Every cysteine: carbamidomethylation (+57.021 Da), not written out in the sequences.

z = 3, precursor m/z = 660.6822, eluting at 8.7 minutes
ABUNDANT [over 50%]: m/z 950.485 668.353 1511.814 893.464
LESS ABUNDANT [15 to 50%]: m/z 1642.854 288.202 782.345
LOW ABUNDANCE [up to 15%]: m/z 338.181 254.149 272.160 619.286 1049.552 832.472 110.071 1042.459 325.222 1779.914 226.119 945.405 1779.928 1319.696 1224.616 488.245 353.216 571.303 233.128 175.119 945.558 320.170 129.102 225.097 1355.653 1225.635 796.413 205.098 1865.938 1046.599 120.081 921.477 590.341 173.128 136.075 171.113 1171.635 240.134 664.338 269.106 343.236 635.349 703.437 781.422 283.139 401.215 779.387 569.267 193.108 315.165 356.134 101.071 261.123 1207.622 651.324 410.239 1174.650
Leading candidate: ISHMPSRPELSAVATDLR - strong
Mods: none | Precursor mass error: -0.5 ppm | Explained intensity: 31% | Cleavages seen: 6 of 17
Matched peaks:
mz,ion
1511.814,y14+
1642.854,y15+
288.202,y2+
338.181,b3+
254.149,int(LSA-H2O)
272.160,int(LSA)
110.071,imm H
1779.914,y16+
175.119,y1+
320.170,b3-H2O+
173.128,a2+
1171.635,y11+

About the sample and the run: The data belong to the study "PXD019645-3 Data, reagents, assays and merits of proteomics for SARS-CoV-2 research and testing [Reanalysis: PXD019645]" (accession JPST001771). Recorded for this sample: material: cells. The enzyme used for digestion was trypsin. Spectrometer: Orbitrap Fusion Lumos.